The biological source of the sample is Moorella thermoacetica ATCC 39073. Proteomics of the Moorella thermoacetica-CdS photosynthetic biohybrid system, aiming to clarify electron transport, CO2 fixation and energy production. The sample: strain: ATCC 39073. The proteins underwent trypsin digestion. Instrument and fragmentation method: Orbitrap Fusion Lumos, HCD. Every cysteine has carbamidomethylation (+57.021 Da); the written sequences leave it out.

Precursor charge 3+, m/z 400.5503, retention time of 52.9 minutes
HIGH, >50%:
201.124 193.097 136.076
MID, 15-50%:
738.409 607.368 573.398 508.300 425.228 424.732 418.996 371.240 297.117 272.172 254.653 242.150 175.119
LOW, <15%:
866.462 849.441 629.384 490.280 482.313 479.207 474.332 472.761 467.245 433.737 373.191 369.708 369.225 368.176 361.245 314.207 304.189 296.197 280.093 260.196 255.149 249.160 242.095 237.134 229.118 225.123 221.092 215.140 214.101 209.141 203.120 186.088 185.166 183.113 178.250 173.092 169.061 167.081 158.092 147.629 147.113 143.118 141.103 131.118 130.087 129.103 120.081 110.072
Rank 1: GYLQMVHVPR, 0.99
Elemental formula: C54H86N16O13S
Calculated mass: 1198.6281 Da
Error: +0.8 ppm
Matched intensity: 62%
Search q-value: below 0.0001
Fragment annotation:
ion	m/z
imm(H)	110.072
imm(Y)	136.076
y(1)-NH3	158.092
y(1)	175.119
a(2)	193.097
int VH-CO	209.141
b(2)	221.092
int VH	237.134
int LQ	242.150
y(4)++	254.653
y(2)	272.172
y(5)++	304.189
int MVH	368.176
y(6)++	369.708
y(3)	371.240
int LQM	373.191
y(7)-NH3++	425.228
y(7)++	433.737
int MVHV	467.245
y(8)++	490.280
y(4)	508.300
y(5)	607.368
y(6)	738.409
y(7)-NH3	849.441
y(7)	866.462